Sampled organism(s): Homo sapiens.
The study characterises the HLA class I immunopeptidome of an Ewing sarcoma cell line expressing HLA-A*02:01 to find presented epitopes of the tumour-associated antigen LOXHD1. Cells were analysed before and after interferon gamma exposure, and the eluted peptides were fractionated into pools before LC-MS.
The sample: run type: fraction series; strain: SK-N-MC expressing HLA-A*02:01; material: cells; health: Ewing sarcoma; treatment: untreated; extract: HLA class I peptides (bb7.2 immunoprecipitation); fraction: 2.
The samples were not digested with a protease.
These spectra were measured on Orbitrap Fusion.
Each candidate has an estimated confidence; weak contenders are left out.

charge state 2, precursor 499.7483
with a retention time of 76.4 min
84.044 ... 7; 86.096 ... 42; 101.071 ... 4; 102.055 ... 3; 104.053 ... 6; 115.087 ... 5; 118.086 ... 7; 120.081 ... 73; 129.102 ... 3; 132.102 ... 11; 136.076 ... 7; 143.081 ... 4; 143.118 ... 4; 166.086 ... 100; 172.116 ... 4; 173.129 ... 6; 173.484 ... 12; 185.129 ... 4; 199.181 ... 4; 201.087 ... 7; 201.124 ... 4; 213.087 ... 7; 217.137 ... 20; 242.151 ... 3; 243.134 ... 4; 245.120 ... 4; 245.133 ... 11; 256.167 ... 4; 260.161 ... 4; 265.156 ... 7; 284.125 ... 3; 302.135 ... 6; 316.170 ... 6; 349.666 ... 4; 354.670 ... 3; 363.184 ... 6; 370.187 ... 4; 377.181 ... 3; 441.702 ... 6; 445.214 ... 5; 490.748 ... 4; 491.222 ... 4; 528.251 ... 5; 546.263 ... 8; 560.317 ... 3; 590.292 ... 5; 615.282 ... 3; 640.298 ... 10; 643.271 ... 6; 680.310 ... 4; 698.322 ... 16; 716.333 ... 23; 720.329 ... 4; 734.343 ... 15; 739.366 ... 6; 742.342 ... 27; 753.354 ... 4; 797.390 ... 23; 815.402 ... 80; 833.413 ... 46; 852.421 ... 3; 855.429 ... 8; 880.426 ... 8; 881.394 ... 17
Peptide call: MLAETSTVF
Posterior probability: 99%
PTMs: none
Calculated mass: 997.4790 Da
Precursor mass error: +3.0 ppm
Bonds covered: 6 of 8
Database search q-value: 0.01
Protein: Transmembrane protein 70, mitochondrial (TMEM70, Q9BUB7)
Location: 187-195
Organism: Homo sapiens
Precursor neutral mass: 997.482 Da
Order not shown by the fragments: M1-L2, S6-T7
Ion assignments: 166.086: y1, 815.402: b8-H2O, 120.081: imm(F), 833.413: b8, 86.096: imm(L/I), 716.333: b7-H2O, 217.137: a2, 734.343: b7, 245.133: b2, 546.263: b5, 265.156: y2, 201.087: internal AE, 84.044: imm(E-H2O), 104.053: imm(M), 316.170: b3, 173.129: internal TV-CO, 302.135: internal AET, 445.214: b4, 528.251: b5-H2O, 185.129: internal LA, 490.748: precursor-H2O(2+), 201.124: internal TV, 284.125: internal AET-H2O, 615.282: b6-H2O, 102.055: imm(E)